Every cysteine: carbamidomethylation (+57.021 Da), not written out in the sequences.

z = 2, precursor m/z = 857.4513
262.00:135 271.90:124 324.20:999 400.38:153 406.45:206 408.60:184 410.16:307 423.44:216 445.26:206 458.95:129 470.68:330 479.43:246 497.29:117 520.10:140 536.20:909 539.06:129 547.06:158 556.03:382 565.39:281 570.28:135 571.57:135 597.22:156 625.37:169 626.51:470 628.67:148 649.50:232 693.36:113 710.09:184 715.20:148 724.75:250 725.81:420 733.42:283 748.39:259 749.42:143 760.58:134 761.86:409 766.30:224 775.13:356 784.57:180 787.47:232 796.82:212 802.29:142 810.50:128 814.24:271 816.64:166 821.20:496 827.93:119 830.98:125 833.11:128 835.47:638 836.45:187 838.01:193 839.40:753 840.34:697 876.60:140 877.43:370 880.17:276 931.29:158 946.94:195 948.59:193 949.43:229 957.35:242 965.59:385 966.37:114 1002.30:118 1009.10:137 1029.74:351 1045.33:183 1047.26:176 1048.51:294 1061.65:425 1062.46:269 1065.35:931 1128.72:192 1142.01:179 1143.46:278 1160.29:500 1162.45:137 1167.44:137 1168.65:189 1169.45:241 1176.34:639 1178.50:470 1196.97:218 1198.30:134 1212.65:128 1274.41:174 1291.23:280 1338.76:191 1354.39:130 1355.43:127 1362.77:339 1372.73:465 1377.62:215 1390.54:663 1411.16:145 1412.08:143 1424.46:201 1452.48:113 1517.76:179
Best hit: TYSWDNAQVILVGNK[+6.0201]
Estimated probability: 50%
Alternative assignments: TYSWDNAQVLLVGNK[+6.0201] (50%)
I/L variants: identical fragment masses.
Fragment assignments, assuming the first: y3 at 324.20; y5 at 536.20; y6 at 649.50; y7 at 748.39; y8 at 876.60; y10 at 1061.65; y11 at 1176.34; y12 at 1362.77; y13(2+) at 725.81; b9 at 1065.35; b10 at 1178.50; b12 at 1390.54; b4-H2O at 520.10; y7+i at 749.42; y10+i at 1062.46

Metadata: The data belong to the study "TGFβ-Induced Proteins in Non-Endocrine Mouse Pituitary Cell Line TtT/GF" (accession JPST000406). Sample from Mus musculus. Conditions of this sample: strain: TtT/GF; material: cultured cells; silac mix: vehicle (light) and SB431542 TGFβ receptor I inhibitor (heavy); fraction: fraction 9. The digest was prepared with trypsin. The peptides were measured on LTQ Orbitrap. The fragment scans are low resolution (about ±0.5 m/z).